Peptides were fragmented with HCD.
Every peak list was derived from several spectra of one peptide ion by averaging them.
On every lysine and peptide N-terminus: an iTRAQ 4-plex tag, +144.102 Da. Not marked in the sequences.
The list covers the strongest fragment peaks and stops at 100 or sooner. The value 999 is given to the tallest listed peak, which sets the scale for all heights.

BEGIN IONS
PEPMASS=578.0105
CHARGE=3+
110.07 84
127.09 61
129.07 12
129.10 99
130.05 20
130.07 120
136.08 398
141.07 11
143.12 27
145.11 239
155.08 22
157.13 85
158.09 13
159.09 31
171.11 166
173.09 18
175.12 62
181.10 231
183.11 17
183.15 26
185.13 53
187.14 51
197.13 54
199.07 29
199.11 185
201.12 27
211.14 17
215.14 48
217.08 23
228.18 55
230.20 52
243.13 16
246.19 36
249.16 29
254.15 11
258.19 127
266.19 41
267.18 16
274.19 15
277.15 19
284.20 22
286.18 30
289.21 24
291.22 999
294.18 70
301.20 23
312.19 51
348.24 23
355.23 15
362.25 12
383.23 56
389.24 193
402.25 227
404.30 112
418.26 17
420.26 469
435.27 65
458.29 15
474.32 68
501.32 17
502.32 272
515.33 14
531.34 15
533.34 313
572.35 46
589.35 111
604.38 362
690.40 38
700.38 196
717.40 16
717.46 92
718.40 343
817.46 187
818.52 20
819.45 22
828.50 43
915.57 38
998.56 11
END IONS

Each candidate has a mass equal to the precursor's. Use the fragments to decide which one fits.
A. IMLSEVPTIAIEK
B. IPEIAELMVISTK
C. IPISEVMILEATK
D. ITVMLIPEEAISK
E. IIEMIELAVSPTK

A
Ion matches (b and y): 16 for A, 3 for B, 5 for C, 4 for D and 2 for E.

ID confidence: very strong, 99%
Assigned peaks: whole tag 145.11 | int IA-CO 157.13 | int PT-CO 171.11 | int PT-H2O 181.10 | int LS-H2O 183.11 | int IA 185.13 | int TI-CO 187.14 | int VP 197.13 | int SE-H2O 199.07 | int PT 199.11 | int LS 201.12 | int TI 215.14 | int SE 217.08 | a1+ 230.20 | int IE 243.13 | b1+ 258.19 | y3++ 267.18 | y1-NH3+ 274.19 | int TIA 286.18 | y1+ 291.22 | y4-NH3++ 294.18 | int PTI 312.19 | int PTIA 383.23 | b2+ 389.24 | y2-H2O+ 402.25 | y2+ 420.26 | y7++ 458.29 | a3+ 474.32 | b3+ 502.32 | y3-H2O+ 515.33 | y3+ 533.34 | y9++ 572.35 | b4+ 589.35 | y4+ 604.38 | a5+ 690.40 | b5-H2O+ 700.38 | y5+ 717.46 | b5+ 718.40 | b6+ 817.46 | y6+ 818.52 | y7+ 915.57